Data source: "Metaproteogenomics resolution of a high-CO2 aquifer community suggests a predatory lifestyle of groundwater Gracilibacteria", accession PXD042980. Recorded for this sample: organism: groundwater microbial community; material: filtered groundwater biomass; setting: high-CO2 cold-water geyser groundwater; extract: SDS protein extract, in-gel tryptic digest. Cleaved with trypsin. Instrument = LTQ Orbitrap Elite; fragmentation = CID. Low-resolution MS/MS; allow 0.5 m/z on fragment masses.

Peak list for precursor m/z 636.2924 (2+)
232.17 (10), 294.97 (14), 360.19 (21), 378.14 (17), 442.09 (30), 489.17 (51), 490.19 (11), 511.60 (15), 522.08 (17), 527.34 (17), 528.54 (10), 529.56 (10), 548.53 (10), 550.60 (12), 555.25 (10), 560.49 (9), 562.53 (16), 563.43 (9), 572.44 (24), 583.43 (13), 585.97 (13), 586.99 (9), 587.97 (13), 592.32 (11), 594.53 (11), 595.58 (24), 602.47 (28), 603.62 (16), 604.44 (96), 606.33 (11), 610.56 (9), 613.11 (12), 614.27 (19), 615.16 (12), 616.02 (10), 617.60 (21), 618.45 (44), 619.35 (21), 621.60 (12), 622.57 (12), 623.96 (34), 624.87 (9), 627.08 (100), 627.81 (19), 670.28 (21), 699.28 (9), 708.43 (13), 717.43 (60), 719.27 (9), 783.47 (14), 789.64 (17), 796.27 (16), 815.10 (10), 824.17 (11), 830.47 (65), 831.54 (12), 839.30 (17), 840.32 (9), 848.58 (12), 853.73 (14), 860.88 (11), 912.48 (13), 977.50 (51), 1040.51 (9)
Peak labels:
  232.17 y2
  360.19 y3
  442.09 b3
  489.17 y4
  490.19 y4 13C
  527.34 a4
  555.25 b4
  602.47 y5
  627.08 p-H2O²⁺
  670.28 b5
  717.43 y6
  783.47 b6
  830.47 y7
  831.54 y7 13C
  912.48 b7
  977.50 y8
  1040.51 b8
Peptide call: M[Oxidation]FM[Oxidation]IDLEQGR, probability 0.99
Modifications: oxidation on M1 and oxidation on M3
Elemental formula: C53H86N14O18S2
Matched intensity: 41%
Bonds covered: 7 of 9
Precursor neutral mass: 1270.570 Da